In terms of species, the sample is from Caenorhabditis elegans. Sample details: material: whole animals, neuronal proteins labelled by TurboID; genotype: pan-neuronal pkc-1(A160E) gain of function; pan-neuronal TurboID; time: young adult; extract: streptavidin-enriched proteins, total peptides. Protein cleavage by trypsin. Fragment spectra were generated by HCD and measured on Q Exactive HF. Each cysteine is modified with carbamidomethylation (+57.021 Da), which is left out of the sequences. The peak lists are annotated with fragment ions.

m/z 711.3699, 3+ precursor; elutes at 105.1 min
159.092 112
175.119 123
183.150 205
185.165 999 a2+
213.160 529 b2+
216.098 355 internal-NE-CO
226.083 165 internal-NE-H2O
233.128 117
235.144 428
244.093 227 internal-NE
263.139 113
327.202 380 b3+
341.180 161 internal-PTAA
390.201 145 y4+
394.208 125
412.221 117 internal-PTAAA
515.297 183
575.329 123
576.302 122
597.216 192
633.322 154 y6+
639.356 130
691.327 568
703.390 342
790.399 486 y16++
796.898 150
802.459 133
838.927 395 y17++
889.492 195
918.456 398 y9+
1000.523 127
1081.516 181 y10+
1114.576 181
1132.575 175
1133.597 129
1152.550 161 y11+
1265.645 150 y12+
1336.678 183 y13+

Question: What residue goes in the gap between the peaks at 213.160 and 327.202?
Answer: With a residue mass of 114.043, asparagine (N) matches the gap of 114.042.

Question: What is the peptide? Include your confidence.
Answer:
#1 VINEPTAAALAYGLDKDAGDK (secure, 99%)

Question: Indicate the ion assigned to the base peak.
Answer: m/z 185.165, ion a2+, the first 2 residues (VI), charge 1+, minus CO.

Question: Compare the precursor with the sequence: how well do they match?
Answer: The deviation from the calculated m/z of 711.3672 is +3.8 ppm.

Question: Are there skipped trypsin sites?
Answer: Number missed: 1, directly after K16.